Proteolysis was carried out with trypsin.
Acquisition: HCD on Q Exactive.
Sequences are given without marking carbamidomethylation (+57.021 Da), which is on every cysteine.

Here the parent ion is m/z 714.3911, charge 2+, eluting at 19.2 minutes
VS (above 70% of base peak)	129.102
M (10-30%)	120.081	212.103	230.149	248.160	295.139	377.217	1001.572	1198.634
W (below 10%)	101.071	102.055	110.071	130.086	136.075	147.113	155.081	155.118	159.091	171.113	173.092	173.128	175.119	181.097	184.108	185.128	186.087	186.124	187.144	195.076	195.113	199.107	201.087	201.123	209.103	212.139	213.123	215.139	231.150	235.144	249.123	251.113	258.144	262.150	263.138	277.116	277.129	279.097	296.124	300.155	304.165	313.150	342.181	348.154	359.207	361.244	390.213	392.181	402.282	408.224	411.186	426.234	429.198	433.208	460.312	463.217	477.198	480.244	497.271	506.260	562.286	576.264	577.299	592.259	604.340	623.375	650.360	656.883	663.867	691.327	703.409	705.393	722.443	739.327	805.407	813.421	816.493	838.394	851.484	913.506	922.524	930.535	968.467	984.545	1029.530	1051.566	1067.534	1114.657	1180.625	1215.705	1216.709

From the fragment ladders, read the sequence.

Precursor m/z 714.3911, charge 2+, neutral mass 1426.768 Da.

y-ion ladder, read starting at the C-terminus, from H2O plus a proton (19.018):
y1 147.113: +128.095 = K
y2 248.160: +101.047 = T
y3 361.244: +113.084 = L/I
y4 460.312: +99.068 = V
y5 623.375: +163.063 = Y
y6 722.443: +99.068 = V
y7 851.484: +129.041 = E
y8 922.524: +71.040 = A
y9 1051.566: +129.042 = E
y10 1198.634: +147.068 = F
From the last y ion to the whole peptide (MH+): 229.14 = possibly K + T

b series, read from the N-terminus, beginning at a proton (1.007):
b2 230.149: +229.142 = possibly K + T
b3 377.217: +147.068 = F
b4 506.260: +129.043 = E
b5 577.299: +71.039 = A
b7 805.407: +228.108 = possibly D + L/I, or E + V, or M + P
b8 968.467: +163.060 = Y
b9 1067.534: +99.067 = V
b10 1180.625: +113.091 = L/I
Interval from the last b ion to the full peptide (MH+ less H2O): 229.14 = possibly K + T

Result: <gap 229.142>FEAEVYVLTK, incomplete where a mass is shown. Each L may be isoleucine.

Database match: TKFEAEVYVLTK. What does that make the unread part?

TK weighs 229.143, for the gap of 229.142.
The peptide's calculated mass is 1426.771 Da.

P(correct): 99%
Assigned peaks:
y1-H2O	129.102
b2	230.149
y10	1198.634
y2	248.160
b3	377.217
F immonium	120.081
y9	1051.566
y3	361.244
y1	147.113
b2-H2O	212.139
Y immonium	136.075
y8	922.524
y4	460.312
y5	623.375
y1-NH3	130.086
b3-H2O	359.207
y7	851.484
internal AEV	300.155
b2-NH3	213.123
y6	722.443
y11++	663.867
b8	968.467
internal FEAE	477.198
b4	506.260
internal FEA	348.154
b9	1067.534
internal AEVY	463.217
b7	805.407
b10	1180.625
E immonium	102.055
b2 iso1	231.150
internal EVY	392.181
internal EAEV	429.198
b5	577.299